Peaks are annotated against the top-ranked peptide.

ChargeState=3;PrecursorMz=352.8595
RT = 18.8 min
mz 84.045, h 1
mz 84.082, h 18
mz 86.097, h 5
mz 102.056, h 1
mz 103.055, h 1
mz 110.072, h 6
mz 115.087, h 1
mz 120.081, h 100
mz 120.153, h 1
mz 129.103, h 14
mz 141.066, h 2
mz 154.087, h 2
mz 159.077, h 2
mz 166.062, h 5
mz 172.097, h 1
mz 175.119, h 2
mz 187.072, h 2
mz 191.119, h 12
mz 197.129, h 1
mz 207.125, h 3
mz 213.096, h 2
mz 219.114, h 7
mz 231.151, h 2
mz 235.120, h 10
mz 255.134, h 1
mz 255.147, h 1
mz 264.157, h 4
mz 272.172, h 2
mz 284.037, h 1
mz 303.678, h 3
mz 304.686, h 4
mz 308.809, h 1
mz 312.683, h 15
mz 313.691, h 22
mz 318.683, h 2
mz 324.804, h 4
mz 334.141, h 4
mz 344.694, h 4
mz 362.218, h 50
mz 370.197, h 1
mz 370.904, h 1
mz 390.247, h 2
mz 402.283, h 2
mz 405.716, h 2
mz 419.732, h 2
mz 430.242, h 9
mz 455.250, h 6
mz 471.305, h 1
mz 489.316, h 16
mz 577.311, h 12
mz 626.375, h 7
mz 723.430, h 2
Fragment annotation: 402.283 y3 +KRV | 489.316 y4 +S | 626.375 y5 +H | 313.691 y5++ | 723.430 y6 +P | 362.218 y6++ | 419.732 y7++ +D | 455.250 y8++ +A | 219.114 b2 +FA | 334.141 b3 +D | 471.305 y4-H2O | 304.686 y5-H2O++ | 191.119 a2 | 159.077 int AD-CO | 187.072 int AD | 207.125 int PH-CO | 235.120 int PH | 84.082 imm. K-NH3 | 110.072 imm. H | 120.081 imm. F
Rank 1: FADPHSKRV
Confidence in the match: secure, 99%
Elemental formula: C47H73N15O13
Theoretical neutral mass: 1055.5512 Da
Matched intensity: 72%
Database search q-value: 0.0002
Protein match: CLIP-associating protein 1 (CLASP1, Q7Z460)
Species: Homo sapiens
Precursor neutral mass: 1055.557 Da
Residues whose order the peaks leave open: K7-V9

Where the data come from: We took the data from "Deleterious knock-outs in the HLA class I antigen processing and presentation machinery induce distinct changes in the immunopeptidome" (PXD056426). The sample was obtained from Homo sapiens. Conditions of this sample: strain: HAP1; material: cultured cells; extract: HLA class I immunopeptides (W6/32 immunoprecipitation). Digestion: none; peptides measured without protease treatment. Measured on Q Exactive HF (HCD).